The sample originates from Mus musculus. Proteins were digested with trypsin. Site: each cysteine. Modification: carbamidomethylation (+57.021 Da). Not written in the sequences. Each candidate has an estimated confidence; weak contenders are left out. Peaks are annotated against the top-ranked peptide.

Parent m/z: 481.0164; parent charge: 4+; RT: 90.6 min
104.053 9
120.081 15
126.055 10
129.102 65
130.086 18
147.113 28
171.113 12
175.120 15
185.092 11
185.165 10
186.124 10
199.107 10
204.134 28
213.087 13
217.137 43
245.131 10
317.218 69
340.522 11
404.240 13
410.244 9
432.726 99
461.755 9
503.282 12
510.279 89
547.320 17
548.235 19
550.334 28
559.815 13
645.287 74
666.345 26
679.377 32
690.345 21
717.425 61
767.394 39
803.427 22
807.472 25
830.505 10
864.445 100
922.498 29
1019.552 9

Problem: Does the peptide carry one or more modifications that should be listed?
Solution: None.

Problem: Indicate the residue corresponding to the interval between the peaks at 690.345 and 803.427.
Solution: Spacing 113.082 -> leucine or isoleucine (L/I), residue mass 113.084.

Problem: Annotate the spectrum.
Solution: immonium F at 120.081, y1 at 175.120, y8+++ at 340.522, y6++ at 404.240, y7++ at 461.755, y8++ at 510.279, y4 at 550.334, y9++ at 559.815, y5 at 679.377, b6 at 690.345, b7 at 803.427, y6 at 807.472, y7 at 922.498, y8 at 1019.552

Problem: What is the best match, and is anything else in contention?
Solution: FKVEEGIVPDKEYVLR (confident, 99%)

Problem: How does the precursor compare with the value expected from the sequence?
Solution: The m/z calculates to 481.0162, so the error is +0.4 ppm.

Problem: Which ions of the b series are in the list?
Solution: b6 and b7.

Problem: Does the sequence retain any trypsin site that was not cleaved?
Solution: The sequence shows 2: after K2 and K11.

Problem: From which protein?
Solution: Titin (Ttn, A2ASS6), residues 16133 to 16148.